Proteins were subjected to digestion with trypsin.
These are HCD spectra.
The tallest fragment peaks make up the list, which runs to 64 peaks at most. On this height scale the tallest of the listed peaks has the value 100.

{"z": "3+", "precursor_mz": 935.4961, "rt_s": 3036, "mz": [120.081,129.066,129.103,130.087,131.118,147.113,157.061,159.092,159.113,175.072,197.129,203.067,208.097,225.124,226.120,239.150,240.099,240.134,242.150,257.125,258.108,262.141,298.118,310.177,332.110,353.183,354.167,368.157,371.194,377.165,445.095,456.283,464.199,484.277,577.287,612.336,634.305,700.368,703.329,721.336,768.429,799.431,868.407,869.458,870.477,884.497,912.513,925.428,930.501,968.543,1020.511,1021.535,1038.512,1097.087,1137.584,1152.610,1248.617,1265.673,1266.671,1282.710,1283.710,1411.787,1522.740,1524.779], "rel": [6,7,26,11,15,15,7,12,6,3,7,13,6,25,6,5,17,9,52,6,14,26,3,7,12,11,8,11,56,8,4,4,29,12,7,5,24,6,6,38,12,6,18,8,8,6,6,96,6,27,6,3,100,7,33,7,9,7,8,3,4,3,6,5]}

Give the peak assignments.
147.113 y1; 262.141 y2; 377.165 y3; 464.199 y4; 577.287 y5; 634.305 y6; 721.336 y7; 868.407 y8; 925.428 y9; 1038.512 y10; 1137.584 y11; 1522.740 y14; 242.150 b2; 371.194 b3; 484.277 b4; 612.336 b5; 968.543 b8; 1411.787 b12; 129.103 y1-18; 130.087 y1-17; 703.329 y7-18; 1020.511 y10-18; 1248.617 y12-17; 225.124 b2-17; 353.183 b3-18; 354.167 b3-17; 456.283 a4; 175.072 int(SD-28); 203.067 int(SD); 240.099 int(QE-18); 257.125 int(QQ); 258.108 int(QE); 120.081 immonium F

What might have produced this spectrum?
LQEIQKEVKSVEQQVIGFSGLSDDK (firm)

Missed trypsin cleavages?
The chain stayed uncut after K6 and K9, which makes 2.